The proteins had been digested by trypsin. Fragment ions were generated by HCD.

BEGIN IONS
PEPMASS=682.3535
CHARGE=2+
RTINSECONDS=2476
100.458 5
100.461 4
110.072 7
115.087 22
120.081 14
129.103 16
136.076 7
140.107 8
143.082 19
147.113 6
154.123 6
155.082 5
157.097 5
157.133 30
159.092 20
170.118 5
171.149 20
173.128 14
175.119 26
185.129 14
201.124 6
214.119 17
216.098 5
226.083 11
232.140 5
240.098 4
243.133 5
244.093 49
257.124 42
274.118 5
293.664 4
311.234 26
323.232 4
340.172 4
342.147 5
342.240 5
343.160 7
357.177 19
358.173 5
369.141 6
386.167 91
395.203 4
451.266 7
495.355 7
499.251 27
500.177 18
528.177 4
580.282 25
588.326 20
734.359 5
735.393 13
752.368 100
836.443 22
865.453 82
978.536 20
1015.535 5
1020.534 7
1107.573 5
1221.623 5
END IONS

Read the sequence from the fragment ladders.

The precursor sits at m/z 682.3535 with charge 2+, so the neutral mass is 1362.692 Da.

Take water plus a proton (19.018) as the start and read the y series from the C-terminus:
y1 175.119: +156.101 = R
y2 232.140: +57.021 = G
y3 395.203: +163.063 = Y
y5 580.282: +185.079 = perhaps A + N, or G + Q (order unknown)
y7 752.368: +172.086 = perhaps A + T (order unknown)
y8 865.453: +113.085 = L/I
y9 978.536: +113.083 = L/I
y10 1107.573: +129.037 = E
y11 1221.623: +114.050 = N
What remains between the final y ion and the whole peptide (MH+)? 142.08 = a gap consistent with A + A

Start at 1.007 (a proton) and follow the b series from the N-terminus:
b? 143.082: +142.075 = a gap consistent with A + A
b? 257.124: +114.042 = N
b? 386.167: +129.043 = E
b? 499.251: +113.084 = L/I

Combined: [gap 142.075]NELL[gap 172.086][gap 185.079]YGR. These steps give only the mass of each gap. L stands for leucine or isoleucine, which have the same mass.

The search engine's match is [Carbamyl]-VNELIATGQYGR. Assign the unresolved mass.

[Carbamyl]-V weighs 142.074, for the gap of 142.075.
AT weighs 172.085, for the gap of 172.086.
GQ weighs 185.080, for the gap of 185.079.
Peptide mass: 1362.689 Da (calculated).

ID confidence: 85%
Fragment ions:
- 175.119: y1
- 232.140: y2
- 395.203: y3
- 580.282: y5
- 752.368: y7
- 865.453: y8
- 978.536: y9
- 1107.573: y10
- 1221.623: y11
- 143.082: b1
- 257.124: b2
- 386.167: b3
- 499.251: b4
- 734.359: y7-H2O
- 240.098: b2-NH3
- 369.141: b3-NH3
- 115.087: a1
- 358.173: a3
- 157.133: int IA-CO
- 185.129: int IA
- 216.098: int NE-CO
- 226.083: int NE-H2O
- 243.133: int EL
- 244.093: int NE
- 357.177: int NEL
- 136.076: immonium Y